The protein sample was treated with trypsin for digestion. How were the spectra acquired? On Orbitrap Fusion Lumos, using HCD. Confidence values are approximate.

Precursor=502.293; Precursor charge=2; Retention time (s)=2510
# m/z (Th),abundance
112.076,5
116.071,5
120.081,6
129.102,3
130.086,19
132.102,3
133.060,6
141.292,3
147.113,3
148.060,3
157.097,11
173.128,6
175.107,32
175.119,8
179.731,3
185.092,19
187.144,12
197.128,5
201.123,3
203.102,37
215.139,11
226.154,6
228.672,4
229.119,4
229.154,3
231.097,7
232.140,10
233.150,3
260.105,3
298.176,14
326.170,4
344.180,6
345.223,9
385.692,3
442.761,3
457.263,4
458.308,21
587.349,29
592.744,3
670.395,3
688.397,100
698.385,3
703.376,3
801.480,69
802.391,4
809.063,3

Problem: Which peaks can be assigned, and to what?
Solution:
175.12 y1 +R
232.14 y2 +G
345.22 y3 +I
458.31 y4 +I
587.35 y5 +E
688.40 y6 +T
801.48 y7 +I
203.10 b2 +TT
442.76 y8-H2O^2
185.09 b2-H2O
298.18 b3-H2O
175.11 a2
187.14 internal TI-CO
197.13 internal TI-H2O
215.14 internal TI
231.10 internal TE
326.17 internal ITE-H2O
344.18 internal ITE
457.26 internal ITEI

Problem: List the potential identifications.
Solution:
1. TTITEIIGR: very high, 99%

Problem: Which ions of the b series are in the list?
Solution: b2.

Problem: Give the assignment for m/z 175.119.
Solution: The annotation at m/z 175.119 is y1, which stands for the last residue (R), charge 1+.

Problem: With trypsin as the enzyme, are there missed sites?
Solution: No missed sites.

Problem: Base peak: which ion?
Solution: The peak at m/z 688.397 comes from y6, that is, the last 6 residues (TEIIGR), charge 1+.